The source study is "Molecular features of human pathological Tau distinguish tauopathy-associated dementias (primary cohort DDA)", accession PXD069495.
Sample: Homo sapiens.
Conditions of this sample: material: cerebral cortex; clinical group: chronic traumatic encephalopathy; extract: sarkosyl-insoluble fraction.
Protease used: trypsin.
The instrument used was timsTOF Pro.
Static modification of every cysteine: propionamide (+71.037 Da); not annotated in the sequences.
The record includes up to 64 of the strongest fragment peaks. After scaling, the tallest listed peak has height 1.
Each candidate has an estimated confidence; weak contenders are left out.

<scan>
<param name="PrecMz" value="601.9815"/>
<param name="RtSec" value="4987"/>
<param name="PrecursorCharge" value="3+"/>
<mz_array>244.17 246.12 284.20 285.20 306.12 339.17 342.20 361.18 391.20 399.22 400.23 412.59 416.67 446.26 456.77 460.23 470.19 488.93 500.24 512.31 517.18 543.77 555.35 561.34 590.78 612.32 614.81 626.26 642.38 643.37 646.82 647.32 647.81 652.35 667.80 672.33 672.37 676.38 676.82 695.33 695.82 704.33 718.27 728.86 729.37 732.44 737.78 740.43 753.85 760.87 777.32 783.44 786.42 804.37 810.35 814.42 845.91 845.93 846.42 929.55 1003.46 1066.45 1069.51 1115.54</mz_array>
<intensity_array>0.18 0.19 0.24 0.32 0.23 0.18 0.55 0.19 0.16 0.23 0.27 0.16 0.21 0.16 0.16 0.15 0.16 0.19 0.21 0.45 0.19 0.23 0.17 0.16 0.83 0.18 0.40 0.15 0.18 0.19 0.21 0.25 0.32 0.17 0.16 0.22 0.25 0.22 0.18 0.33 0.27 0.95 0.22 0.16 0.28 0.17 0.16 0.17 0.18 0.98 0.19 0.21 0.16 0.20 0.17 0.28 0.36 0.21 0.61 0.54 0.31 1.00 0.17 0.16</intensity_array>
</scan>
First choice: LGILDLLDEECKM[+15.9949]PK
Est. probability: 0.99
Close rivals: none
PTMs: oxidation on M13
Elemental formula: C78H134N18O26S2
Calculated monoisotopic mass: 1802.9158 Da
Precursor mass error: +3.8 ppm
Intensity explained: 36%
Backbone bonds with an ion: 7 of 14
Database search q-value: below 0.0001
Protein match: Unconventional myosin-Va (MYO5A, Q9Y4I1)
Protein positions: 503-517
Protein's organism: Homo sapiens
Measured neutral mass: 1802.923 Da
Marked peaks:
y2	244.17
y3	391.20
y8	1066.45
y10^2	646.82
y11^2	704.33
y12^2	760.87
y14^2	845.93
b3	284.20
b5	512.31
y6-H2O	804.37
y9-CH4SO	1115.54
y11-H2O^2	695.33
y11-NH3^2	695.82
internal ILD	342.20
internal GILD	399.22
y10^2+i	647.32